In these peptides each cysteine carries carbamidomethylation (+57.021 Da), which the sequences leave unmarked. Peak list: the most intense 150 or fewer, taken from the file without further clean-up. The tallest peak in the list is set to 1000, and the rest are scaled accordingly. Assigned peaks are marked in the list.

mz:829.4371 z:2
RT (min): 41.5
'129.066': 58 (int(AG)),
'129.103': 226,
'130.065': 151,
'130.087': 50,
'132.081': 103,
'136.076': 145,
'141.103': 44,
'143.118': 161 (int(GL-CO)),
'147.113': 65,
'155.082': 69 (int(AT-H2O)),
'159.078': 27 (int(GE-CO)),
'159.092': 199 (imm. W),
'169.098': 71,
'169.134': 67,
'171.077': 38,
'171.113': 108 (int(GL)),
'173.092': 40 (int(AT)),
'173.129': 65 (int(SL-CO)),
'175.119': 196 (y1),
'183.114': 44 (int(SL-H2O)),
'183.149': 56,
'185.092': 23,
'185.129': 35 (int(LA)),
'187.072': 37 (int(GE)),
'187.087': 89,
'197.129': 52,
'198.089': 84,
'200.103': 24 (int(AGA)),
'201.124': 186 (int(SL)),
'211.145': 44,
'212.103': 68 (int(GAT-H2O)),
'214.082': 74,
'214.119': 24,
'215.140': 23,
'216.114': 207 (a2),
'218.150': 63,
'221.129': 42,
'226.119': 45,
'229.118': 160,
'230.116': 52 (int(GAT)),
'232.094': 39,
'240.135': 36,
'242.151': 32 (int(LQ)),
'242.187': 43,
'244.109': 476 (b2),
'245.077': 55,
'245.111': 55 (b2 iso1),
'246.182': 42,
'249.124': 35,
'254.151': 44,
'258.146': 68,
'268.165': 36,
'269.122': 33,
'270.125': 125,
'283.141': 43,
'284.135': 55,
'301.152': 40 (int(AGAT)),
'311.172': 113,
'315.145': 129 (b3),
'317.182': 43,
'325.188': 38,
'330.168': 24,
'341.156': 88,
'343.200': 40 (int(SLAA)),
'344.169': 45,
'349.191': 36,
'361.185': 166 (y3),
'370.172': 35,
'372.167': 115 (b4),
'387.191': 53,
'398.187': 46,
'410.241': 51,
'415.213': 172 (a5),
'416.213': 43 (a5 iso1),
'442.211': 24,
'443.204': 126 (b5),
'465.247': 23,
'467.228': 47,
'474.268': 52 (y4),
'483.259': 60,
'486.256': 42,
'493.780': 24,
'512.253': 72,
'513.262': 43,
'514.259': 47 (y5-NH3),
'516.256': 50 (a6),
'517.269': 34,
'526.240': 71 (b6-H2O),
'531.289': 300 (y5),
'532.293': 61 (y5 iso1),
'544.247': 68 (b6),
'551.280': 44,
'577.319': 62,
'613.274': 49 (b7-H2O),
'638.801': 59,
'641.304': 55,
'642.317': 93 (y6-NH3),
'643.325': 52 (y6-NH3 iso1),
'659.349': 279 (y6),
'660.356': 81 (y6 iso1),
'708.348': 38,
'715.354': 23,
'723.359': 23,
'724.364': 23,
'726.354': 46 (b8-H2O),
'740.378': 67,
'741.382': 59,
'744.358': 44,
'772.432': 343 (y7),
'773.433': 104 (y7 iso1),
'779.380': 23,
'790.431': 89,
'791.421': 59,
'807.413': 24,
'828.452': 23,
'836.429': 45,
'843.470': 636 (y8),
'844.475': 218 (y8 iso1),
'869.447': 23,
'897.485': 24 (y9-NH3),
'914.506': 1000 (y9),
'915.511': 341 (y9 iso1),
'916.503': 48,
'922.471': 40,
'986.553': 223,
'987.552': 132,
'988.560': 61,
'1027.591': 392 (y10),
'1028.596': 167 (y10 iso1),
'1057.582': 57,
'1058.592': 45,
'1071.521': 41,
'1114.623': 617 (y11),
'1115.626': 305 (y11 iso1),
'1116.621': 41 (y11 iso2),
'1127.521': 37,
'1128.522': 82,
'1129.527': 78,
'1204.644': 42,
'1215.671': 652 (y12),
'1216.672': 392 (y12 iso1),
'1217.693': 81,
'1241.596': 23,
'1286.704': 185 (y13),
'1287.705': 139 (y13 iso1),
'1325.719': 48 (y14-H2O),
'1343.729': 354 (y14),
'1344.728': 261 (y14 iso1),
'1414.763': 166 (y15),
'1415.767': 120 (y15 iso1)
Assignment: GWAGATSLAALQGLGER
How sure: 99%
Mods: none
Formula: C72H116N22O23
Monoisotopic mass: 1656.8584 Da
Precursor error: +0.8 ppm
Matched intensity: 68%
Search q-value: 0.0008
From protein: Filensin (BFSP1, Q12934)
Residues: 34-50
Organism: Homo sapiens
Neutral mass: 1656.860 Da

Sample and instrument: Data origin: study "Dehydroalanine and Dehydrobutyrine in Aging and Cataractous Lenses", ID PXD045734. The sample comes from Homo sapiens. Recorded for this sample: material: lens fiber cells; extract: urea-insoluble fraction. The proteins underwent trypsin digestion. Mass spectrometer: Q Exactive. Fragmentation method: HCD.